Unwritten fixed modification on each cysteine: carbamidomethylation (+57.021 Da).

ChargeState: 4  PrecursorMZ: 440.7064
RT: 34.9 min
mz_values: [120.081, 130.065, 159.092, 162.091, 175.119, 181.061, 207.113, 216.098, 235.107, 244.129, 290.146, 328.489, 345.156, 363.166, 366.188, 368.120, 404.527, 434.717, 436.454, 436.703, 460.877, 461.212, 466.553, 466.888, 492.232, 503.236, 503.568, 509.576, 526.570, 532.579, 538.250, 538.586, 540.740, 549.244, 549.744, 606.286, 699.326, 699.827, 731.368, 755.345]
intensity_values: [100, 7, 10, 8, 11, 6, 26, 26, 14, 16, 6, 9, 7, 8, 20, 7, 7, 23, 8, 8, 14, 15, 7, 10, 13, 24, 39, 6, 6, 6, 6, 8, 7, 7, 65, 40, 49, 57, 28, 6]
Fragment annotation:
m/z 175.12: y1+ +R
m/z 290.15: y2+ +D
m/z 731.37: y6+
m/z 366.19: y6++
m/z 434.72: y7++ +H
m/z 492.23: y8++ +D
m/z 328.49: y8+++
m/z 549.74: y9++ +D
m/z 606.29: y10++ +L
m/z 404.53: y10+++
m/z 699.33: y11++ +W
m/z 466.55: y11+++
m/z 538.25: y13+++ +SQ
m/z 235.11: b2+ +FS
m/z 363.17: b3+ +Q
m/z 549.24: b4+ +W
m/z 540.74: y9-H2O++
m/z 345.16: b3-H2O+
m/z 207.11: a2+
m/z 436.45: p-NH3++++
m/z 216.10: internal SQ
m/z 244.13: internal KD
m/z 368.12: internal DDH
m/z 120.08: F immonium
m/z 159.09: W immonium
m/z 436.70: p-NH3++++ 13C
m/z 466.89: y11+++ 13C
m/z 538.59: y13+++ 13C
m/z 699.83: y11++ 13C
Top hit: FSQWLDDHPSEKDR
Chance of being right: 99%
Alternative assignments: none close
Mods: none
Elemental formula: C77H110N22O26
Precursor mass error: +0.2 ppm
From protein: Conserved oligomeric Golgi complex subunit 5 (COG5, Q9UP83)
Order not fixed by the main ion series: P9-K12

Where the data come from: The sample was obtained from Homo sapiens. Protease used: trypsin. Which fragmentation method? HCD.